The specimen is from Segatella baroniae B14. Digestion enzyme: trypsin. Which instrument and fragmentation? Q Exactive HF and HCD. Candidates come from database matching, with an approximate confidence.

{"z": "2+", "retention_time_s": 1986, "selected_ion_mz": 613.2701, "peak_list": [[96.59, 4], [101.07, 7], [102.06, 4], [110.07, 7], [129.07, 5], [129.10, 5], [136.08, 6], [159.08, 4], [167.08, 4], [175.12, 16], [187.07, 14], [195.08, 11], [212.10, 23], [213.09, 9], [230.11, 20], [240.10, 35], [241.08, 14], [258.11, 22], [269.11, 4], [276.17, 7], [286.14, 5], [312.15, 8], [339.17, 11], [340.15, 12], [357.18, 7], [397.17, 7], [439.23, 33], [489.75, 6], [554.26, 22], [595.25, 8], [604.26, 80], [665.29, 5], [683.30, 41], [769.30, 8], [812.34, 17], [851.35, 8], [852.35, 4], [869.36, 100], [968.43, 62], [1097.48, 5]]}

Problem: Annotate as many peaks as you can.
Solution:
mz,ion
101.07,a1
102.06,imm. E
136.08,imm. Y
159.08,internal GE-CO
175.12,y1
187.07,internal GE
230.11,a2
240.10,b2-H2O
241.08,b2-NH3
258.11,b2
276.17,y2
286.14,internal EVG
339.17,b3-H2O
340.15,b3-NH3
357.18,b3
397.17,b4-NH3
439.23,y3
554.26,y4
604.26,p-H2O(2+)
665.29,y5-H2O
683.30,y5
769.30,b7-H2O
812.34,y6
851.35,y7-H2O
852.35,y7-NH3
869.36,y7
968.43,y8
1097.48,y9

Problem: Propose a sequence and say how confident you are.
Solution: QEVGEEDYTR, 99%

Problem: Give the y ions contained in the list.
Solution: y1, y2, y3, y4, y5, y6, y7, y8 and y9.

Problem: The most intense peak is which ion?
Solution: That's y7 at m/z 869.36, in other words the last 7 residues (GEEDYTR), charge 1+.

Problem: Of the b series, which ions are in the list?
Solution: b2 and b3.

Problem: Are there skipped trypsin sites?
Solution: Zero missed sites.